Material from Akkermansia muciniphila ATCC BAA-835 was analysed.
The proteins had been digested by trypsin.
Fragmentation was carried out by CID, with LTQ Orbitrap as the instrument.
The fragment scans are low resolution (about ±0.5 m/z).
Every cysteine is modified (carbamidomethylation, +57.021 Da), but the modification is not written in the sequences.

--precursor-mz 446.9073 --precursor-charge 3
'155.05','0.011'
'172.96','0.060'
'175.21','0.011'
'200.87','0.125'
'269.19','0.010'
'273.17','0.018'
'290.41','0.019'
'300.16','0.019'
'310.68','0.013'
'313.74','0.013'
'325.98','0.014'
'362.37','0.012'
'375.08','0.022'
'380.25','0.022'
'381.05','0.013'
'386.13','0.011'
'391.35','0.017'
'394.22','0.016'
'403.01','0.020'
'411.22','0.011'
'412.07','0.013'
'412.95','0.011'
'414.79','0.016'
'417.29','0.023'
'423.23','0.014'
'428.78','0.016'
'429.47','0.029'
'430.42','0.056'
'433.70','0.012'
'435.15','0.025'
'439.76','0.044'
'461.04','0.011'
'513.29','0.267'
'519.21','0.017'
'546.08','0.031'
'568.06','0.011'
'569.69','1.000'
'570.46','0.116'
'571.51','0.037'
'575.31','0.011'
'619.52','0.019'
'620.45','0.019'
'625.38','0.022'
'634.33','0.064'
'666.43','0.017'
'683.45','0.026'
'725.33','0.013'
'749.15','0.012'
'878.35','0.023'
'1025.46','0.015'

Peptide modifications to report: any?
No, none to report.

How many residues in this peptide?
The peptide has 11 residues.

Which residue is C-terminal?
Arginine, i.e. R.

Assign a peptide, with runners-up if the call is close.
1) AELFEEFLGKR - secure, 99%

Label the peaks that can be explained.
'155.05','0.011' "?"
'172.96','0.060' "a2+"
'175.21','0.011' "?"
'200.87','0.125' "b2+"
'269.19','0.010' "?"
'273.17','0.018' "?"
'290.41','0.019' "?"
'300.16','0.019' "?"
'310.68','0.013' "?"
'313.74','0.013' "?"
'325.98','0.014' "?"
'362.37','0.012' "?"
'375.08','0.022' "y6++"
'380.25','0.022' "y9+++"
'381.05','0.013' "?"
'386.13','0.011' "?"
'391.35','0.017' "?"
'394.22','0.016' "?"
'403.01','0.020' "?"
'411.22','0.011' "?"
'412.07','0.013' "?"
'412.95','0.011' "?"
'414.79','0.016' "?"
'417.29','0.023' "?"
'423.23','0.014' "?"
'428.78','0.016' "?"
'429.47','0.029' "?"
'430.42','0.056' "?"
'433.70','0.012' "?"
'435.15','0.025' "?"
'439.76','0.044' "y7++"
'461.04','0.011' "?"
'513.29','0.267' "y8++"
'519.21','0.017' "?"
'546.08','0.031' "?"
'568.06','0.011' "?"
'569.69','1.000' "y9++"
'570.46','0.116' "?"
'571.51','0.037' "?"
'575.31','0.011' "?"
'619.52','0.019' "?"
'620.45','0.019' "?"
'625.38','0.022' "y10-H2O++"
'634.33','0.064' "y10++"
'666.43','0.017' "?"
'683.45','0.026' "?"
'725.33','0.013' "?"
'749.15','0.012' "?"
'878.35','0.023' "y7+"
'1025.46','0.015' "?"

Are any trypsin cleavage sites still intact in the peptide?
1 skipped, after K10.

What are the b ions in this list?
b2.

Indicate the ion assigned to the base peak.
You are looking at y9++ at m/z 569.69, which corresponds to the last 9 residues (LFEEFLGKR), charge 2+.